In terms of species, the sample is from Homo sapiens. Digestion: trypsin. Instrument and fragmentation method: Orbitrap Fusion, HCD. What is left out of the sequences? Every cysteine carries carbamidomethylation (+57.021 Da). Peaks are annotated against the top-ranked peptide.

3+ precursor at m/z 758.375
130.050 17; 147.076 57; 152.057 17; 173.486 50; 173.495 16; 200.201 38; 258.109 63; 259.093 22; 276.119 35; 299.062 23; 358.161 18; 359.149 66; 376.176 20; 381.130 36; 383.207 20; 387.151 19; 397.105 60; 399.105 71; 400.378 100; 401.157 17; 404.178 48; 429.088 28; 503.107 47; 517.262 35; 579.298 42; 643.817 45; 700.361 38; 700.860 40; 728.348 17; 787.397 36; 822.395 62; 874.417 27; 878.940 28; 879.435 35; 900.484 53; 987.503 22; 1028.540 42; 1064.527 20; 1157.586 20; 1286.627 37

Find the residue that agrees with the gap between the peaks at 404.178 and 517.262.
Gap of 113.084 observed, consistent with residue mass 113.084 for leucine or isoleucine (L/I).

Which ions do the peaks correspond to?
- y1 +Q, 147.076
- y2 +E, 276.119
- y3 +Q, 404.178
- y4 +L, 517.262
- y7 +DEL, 874.417
- y8 +I, 987.503
- b7, 787.397
- b8 +I, 900.484
- b9 +Q, 1028.540
- b10 +E, 1157.586
- b11 +E, 1286.627
- y1-NH3, 130.050
- y2-H2O, 258.109
- y2-NH3, 259.093
- y3-NH3, 387.151
- int. EID, 358.161

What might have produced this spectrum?
VPYVAQEIQEEIDELLQEQ [99%]

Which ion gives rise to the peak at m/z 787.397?
The peak at m/z 787.397 belongs to b7, i.e. the first 7 residues (VPYVAQE), charge 1+.

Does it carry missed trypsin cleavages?
The peptide contains none.